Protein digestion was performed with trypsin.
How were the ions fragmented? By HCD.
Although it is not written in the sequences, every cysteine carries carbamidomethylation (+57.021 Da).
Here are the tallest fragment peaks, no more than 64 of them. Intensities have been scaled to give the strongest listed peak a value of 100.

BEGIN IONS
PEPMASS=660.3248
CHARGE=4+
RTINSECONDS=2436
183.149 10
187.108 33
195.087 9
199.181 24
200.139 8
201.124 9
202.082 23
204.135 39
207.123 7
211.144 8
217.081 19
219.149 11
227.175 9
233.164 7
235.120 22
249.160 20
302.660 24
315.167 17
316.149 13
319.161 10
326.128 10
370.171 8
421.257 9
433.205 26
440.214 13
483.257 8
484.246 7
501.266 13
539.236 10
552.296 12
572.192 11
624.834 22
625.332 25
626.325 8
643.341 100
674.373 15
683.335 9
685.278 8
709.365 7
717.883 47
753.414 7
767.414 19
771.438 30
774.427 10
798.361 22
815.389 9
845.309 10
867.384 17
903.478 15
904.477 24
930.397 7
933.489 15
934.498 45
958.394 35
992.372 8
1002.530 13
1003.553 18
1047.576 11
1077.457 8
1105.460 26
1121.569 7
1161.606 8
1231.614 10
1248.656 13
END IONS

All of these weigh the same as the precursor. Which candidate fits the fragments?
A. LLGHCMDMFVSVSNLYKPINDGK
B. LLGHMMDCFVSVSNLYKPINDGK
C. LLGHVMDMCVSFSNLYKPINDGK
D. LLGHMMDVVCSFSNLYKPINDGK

(B)

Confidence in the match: 0.99
Identified fragments:
* 204.135 = y2
* 319.161 = y3
* 433.205 = y4
* 643.341 = y6
* 771.438 = y7
* 934.498 = y8
* 1047.576 = y9
* 1248.656 = y11
* 624.834 = y11++
* 674.373 = y12++
* 717.883 = y13++
* 767.414 = y14++
* 227.175 = b2
* 421.257 = b4
* 552.296 = b5
* 683.335 = b6
* 798.361 = b7
* 958.394 = b8
* 1105.460 = b9
* 187.108 = y2-NH3
* 625.332 = y6-H2O
* 709.365 = y13-NH3++
* 199.181 = a2
* 930.397 = a8
* 183.149 = int. PI-CO
* 195.087 = int. GH
* 202.082 = int. SN
* 211.144 = int. PI
* 315.167 = int. SNL
* 326.128 = int. GHM
* 440.214 = int. PIND